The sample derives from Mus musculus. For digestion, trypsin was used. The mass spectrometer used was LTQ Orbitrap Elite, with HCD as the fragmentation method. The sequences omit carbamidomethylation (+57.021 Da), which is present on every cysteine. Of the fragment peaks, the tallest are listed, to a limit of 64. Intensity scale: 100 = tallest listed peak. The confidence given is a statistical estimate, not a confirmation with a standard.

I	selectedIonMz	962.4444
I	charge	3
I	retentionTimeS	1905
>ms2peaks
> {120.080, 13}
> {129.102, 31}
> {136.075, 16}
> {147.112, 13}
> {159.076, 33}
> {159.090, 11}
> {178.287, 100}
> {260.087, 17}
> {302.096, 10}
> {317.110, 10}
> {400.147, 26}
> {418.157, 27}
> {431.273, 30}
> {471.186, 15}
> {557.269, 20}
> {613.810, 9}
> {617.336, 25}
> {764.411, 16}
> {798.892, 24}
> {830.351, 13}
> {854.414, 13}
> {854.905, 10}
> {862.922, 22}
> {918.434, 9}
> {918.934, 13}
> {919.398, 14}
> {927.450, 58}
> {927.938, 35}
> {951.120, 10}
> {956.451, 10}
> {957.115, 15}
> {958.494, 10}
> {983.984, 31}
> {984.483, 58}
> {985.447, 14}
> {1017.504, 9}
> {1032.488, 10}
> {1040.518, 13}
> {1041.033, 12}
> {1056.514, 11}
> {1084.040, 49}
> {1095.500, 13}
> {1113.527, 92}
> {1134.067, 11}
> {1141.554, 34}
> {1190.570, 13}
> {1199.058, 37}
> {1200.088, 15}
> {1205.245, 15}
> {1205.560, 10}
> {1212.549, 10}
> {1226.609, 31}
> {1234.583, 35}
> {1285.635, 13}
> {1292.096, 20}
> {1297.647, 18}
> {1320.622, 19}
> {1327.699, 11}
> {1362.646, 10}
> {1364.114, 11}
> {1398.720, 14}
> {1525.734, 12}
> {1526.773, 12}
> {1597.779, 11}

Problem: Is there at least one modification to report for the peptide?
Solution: No, nothing to report.

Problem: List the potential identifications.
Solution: TGSGDADDSLLEQANNAIGEYFADRQK [0.99]

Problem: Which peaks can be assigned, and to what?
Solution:
1113.527,y9
984.483,y17++ M+1
1084.040,y19++
1199.058,y21++
1234.583,y22++
1141.554,y20++
159.076,b2
1226.609,y10
129.102,y1-H2O
983.984,y17++
431.273,y3
418.157,b5
400.147,b5-H2O
617.336,y5
798.892,y14++
862.922,y15++
557.269,y9++
1292.096,y23++
1320.622,y24++
1297.647,y11
260.087,internal-SGD
764.411,y6
136.075,Imm-Y
471.186,b6-H2O
1190.570,y21-NH3++
854.414,y15-NH3++
1040.518,y18++
147.112,y1
120.080,Imm-F
918.934,y16-NH3++
1525.734,y13
1364.114,y25++
1056.514,y8
317.110,internal-GSGD
956.451,parent-H2O+++
302.096,internal-DAD
918.434,y16-H2O++
613.810,y10++

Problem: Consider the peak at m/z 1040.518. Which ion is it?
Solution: That peak, m/z 1040.518, is y18++: the last 18 residues (LLEQANNAIGEYFADRQK), charge 2+.

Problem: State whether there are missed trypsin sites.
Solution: 1 missed, following R25.